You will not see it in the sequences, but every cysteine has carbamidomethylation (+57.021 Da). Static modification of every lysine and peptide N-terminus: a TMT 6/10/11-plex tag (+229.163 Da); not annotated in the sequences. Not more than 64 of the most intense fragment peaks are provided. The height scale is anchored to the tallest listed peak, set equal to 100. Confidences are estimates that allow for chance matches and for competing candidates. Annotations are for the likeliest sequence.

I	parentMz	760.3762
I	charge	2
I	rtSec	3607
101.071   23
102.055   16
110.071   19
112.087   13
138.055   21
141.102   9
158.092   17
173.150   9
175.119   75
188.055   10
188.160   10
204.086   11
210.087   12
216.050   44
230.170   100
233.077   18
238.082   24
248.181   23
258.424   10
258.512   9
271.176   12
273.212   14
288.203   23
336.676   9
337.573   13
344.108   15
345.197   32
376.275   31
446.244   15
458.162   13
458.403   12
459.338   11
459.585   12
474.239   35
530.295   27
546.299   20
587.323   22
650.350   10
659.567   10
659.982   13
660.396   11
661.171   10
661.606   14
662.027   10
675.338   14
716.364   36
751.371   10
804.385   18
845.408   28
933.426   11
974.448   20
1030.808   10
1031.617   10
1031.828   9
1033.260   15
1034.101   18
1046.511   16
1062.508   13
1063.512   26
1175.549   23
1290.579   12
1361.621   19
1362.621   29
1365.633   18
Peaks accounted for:
ion	m/z
y1	175.12
y2	288.20
y5	546.30
y6	675.34
y7	804.39
y8	933.43
y9	1046.51
y10	1175.55
b1	345.20
b2	474.24
b3	587.32
b4	716.36
b5	845.41
b6	974.45
y1-NH3	158.09
y2-NH3	271.18
a2	446.24
parent-H2O++	751.37
E immonium	102.06
R-NH3 immonium	112.09
cleaved tag	230.17
Peptide matches:
  DELEEENGSLR [almost certain]
Calculated monoisotopic mass: 1518.7365 Da | Precursor error: +0.9 ppm | Bonds covered: 8 of 10 | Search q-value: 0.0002 | Organism: Mus musculus | Measured neutral mass: 1518.738 Da | Residues the ladder does not order: N7-S9

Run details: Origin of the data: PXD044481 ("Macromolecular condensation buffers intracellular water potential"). Sample: Mus musculus. Recorded for this sample: material: primary lung fibroblasts; tmt channels: control, hypoosmotic, hyperosmotic, low temperature, high temperature (duplicates) mixed in one run. Proteolysis: trypsin. Recorded with HCD fragmentation (instrument: Q Exactive).